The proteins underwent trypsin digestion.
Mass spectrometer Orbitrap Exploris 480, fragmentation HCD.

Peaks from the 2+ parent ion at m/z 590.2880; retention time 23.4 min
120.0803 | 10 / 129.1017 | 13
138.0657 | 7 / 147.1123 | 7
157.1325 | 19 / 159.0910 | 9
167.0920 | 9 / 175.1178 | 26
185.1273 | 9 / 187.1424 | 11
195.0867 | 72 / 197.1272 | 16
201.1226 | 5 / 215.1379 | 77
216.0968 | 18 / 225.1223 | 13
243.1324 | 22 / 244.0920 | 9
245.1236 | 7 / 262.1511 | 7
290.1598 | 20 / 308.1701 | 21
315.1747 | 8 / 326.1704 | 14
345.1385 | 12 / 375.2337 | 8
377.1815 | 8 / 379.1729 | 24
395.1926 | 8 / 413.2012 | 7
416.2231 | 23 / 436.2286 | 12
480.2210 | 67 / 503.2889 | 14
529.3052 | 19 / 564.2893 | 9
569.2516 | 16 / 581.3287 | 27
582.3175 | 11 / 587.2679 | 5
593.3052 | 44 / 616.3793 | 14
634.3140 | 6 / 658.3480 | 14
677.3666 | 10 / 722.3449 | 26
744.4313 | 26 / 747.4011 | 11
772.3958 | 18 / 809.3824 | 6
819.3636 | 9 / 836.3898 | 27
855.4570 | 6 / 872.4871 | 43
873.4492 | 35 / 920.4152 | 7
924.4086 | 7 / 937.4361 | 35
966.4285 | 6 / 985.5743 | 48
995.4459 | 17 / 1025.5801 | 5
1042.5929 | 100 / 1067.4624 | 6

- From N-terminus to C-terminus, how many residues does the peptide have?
  A total of 10 residues.

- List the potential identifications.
  ELTNEITGM(+15.99)R
Chance of being right: 99%
Other contenders: n/a

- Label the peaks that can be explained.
  175.1178: y1
215.1379: a2
225.1223: b2-H2O
243.1324: b2
315.1747: y3-CH4SO
326.1704: b3-H2O
345.1385: int(TNE)
379.1729: y3
416.2231: y4-CH4SO
480.2210: y4
529.3052: y5-CH4SO
569.2516: b5-H2O
587.2679: b5
593.3052: y5
658.3480: y6-CH4SO
722.3449: y6
772.3958: y7-CH4SO
819.3636: y7-NH3
836.3898: y7
920.4152: y8-NH3
937.4361: y8

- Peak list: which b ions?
  b2 and b5.

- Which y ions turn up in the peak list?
  y1, y3, y4, y5, y6, y7 and y8.